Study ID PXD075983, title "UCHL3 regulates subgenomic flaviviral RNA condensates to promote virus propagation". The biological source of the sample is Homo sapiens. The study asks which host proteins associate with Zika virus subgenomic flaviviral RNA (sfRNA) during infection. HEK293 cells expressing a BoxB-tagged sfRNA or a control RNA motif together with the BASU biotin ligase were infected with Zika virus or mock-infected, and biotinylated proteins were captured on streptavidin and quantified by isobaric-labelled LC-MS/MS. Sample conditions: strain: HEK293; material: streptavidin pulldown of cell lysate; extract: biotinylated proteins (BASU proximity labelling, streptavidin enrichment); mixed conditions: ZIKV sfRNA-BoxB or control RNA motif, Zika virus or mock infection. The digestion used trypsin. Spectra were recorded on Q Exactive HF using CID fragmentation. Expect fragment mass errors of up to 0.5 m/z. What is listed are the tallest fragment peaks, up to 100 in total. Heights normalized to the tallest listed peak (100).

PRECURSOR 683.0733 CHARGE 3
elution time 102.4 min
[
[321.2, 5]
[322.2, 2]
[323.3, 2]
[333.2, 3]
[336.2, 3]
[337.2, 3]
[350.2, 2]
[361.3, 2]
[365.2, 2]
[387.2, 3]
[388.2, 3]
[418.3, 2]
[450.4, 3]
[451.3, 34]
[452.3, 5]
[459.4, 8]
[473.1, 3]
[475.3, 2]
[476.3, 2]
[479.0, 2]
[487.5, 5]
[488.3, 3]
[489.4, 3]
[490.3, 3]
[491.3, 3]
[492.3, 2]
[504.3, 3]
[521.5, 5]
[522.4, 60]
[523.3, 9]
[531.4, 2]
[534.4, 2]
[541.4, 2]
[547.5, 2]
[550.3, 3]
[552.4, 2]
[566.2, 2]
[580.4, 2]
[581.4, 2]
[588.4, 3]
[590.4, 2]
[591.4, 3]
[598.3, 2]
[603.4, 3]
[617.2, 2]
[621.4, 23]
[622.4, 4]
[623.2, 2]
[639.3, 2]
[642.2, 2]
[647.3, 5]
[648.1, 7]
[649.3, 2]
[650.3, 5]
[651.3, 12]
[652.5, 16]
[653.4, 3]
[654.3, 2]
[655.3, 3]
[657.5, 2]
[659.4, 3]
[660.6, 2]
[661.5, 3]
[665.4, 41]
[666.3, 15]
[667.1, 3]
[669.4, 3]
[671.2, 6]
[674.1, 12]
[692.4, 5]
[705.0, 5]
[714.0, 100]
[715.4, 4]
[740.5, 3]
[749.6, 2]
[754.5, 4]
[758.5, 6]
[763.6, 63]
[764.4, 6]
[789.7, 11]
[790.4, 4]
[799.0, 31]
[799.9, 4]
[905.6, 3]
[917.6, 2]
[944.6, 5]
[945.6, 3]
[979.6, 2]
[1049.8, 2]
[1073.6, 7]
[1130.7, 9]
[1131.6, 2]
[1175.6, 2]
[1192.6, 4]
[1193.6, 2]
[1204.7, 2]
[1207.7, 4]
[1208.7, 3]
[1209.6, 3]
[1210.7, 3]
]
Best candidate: (tmtpro)-LLQVGEEGPQAVAK(tmtpro) (very high)
Explained intensity: 55%
Cleavages seen: 11 of 13
Organism: Homo sapiens
Neutral mass: 2046.198 Da
Stretches of unproven order: G5-E6, P9-Q10
What each peak is: 451.3 y1; 522.4 y2; 621.4 y3; 692.4 y4; 917.6 y6; 418.3 b1; 531.4 b2; 659.4 b3; 758.5 b4; 944.6 b6; 1073.6 b7; 1130.7 b8; 714.0 b11(2+); 763.6 b12(2+); 799.0 b13(2+); 504.3 y2-H2O; 603.4 y3-H2O; 740.5 b4-H2O; 452.3 y1 isotope; 523.3 y2 isotope; 622.4 y3 isotope; 945.6 b6 isotope; 1131.6 b8 isotope